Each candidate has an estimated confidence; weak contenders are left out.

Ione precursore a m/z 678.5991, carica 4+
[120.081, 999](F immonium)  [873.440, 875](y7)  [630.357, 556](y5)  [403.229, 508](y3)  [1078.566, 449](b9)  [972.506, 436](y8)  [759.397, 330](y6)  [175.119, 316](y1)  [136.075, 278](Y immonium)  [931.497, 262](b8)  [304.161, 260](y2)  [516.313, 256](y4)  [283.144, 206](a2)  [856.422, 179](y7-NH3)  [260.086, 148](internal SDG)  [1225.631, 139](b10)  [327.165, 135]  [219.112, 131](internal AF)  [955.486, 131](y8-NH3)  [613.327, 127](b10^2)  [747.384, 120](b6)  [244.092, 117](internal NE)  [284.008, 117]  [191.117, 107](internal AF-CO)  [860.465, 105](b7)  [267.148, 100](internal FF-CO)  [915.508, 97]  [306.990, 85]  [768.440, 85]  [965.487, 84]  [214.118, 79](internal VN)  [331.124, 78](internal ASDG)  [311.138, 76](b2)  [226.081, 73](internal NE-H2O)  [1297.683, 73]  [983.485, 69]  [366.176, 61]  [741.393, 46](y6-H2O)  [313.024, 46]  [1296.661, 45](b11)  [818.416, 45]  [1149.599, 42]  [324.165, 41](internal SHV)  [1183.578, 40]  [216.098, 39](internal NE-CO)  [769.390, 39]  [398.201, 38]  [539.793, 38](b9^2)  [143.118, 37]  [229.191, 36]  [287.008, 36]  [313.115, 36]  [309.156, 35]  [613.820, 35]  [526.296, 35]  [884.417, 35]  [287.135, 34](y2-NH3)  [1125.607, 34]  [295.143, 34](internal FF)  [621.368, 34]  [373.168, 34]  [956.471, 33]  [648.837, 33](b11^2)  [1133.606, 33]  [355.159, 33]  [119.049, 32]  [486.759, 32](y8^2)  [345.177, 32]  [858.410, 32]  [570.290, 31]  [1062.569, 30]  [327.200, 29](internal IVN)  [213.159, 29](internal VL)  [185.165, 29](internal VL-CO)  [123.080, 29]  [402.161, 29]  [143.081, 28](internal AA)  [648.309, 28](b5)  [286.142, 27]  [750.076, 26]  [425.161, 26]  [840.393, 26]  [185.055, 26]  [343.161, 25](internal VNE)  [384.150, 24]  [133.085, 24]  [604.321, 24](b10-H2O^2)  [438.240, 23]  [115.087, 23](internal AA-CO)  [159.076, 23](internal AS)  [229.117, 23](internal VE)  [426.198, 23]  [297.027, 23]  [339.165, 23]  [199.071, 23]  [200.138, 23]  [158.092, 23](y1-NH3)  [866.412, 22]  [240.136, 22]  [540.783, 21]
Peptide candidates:
* YFISHVLAFFAASDGIVNENLVER - near certain, 99%
Elemental formula: C126H187N31O36 | Share of listed intensity explained: 79% | From protein: Ribonucleoside-diphosphate reductase subunit M2 (RRM2, P31350) | Location: 125-148 | Species: Homo sapiens | Measured neutral mass: 2710.367 Da | Order taken from the database: Y1-F2, I3-H5, A12-I16

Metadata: Origin (species): Homo sapiens. Proteolytic enzyme: trypsin. Fragmented using HCD.